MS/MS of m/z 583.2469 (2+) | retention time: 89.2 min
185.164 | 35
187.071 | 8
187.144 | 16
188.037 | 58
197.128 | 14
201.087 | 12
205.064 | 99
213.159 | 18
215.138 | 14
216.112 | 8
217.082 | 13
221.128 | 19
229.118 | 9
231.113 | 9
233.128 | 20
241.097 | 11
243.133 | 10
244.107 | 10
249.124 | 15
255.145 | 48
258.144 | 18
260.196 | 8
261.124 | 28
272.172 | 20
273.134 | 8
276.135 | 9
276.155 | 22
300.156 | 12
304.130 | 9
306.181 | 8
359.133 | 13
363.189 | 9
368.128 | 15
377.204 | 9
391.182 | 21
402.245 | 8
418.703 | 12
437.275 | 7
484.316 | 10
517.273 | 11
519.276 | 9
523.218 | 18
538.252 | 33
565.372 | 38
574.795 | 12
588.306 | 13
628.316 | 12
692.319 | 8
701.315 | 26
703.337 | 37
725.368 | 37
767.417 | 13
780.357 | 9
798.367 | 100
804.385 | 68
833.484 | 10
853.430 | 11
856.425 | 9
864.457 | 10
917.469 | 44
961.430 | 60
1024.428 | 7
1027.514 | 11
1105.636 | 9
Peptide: GM[Oxidation]YPYFDEK
Confidence: almost certain, 99%
Precursor mass error: -0.4 ppm | Matched intensity: 33% | Bonds covered: 6 of 8 | Protein match: L-cysteine S-thiosulfotransferase subunit SoxA (soxA, Q8KDM7) | Neutral mass: 1164.479 Da | Order not fixed by the main ion series: G1-M2, E8-K9
Fragment ions:
m/z 205.064: b2
m/z 258.144: y2-H2O
m/z 276.155: y2
m/z 304.130: b3-CH4SO
m/z 368.128: b3
m/z 391.182: y3
m/z 523.218: int(PYFD)
m/z 538.252: y4
m/z 701.315: y5
m/z 780.357: y6-H2O
m/z 798.367: y6
m/z 961.430: y7

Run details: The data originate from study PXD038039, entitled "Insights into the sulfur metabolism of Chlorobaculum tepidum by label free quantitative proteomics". Sampled organism(s): Chlorobaculum tepidum TLS. Recorded for this sample: material: whole cell lysate; time: 40 hours post incubation. Proteolysis was carried out with trypsin. The data were collected using HCD fragmentation.